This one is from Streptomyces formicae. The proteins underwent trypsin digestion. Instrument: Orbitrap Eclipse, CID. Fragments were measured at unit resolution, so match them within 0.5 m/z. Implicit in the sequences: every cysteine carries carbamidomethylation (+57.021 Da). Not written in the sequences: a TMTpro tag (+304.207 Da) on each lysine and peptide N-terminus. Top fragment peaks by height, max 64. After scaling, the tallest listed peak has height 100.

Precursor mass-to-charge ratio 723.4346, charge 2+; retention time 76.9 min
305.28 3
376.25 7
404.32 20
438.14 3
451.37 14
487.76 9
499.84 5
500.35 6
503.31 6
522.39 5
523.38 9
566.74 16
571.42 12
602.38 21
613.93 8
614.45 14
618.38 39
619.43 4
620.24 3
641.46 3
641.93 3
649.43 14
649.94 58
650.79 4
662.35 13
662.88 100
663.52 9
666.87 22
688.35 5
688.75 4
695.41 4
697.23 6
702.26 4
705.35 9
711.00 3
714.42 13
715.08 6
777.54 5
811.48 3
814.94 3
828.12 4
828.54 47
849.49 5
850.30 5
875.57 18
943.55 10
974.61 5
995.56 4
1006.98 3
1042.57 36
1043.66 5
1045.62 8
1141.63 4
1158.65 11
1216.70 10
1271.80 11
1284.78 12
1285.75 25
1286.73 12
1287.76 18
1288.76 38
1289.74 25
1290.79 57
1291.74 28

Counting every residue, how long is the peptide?
10 residues.

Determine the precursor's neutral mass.
Take the m/z, subtract 1.00728, multiply what remains by 2, and you get 1444.855 Da.

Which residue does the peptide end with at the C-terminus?
Arginine [R].

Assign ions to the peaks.
376.25: a1, 404.32: b1, 503.31: b2, 571.42: y5, 618.38: b3, 619.43: b3 M+1, 714.42: precursor-H2O++, 811.48: y7-NH3, 828.54: y7, 875.57: b5, 943.55: y8, 974.61: b6, 1042.57: y9, 1043.66: y9 M+1, 1045.62: b7, 1141.63: b8-NH3, 1158.65: b8, 1271.80: b9

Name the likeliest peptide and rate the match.
VVDQEVALLR (secure, 99%)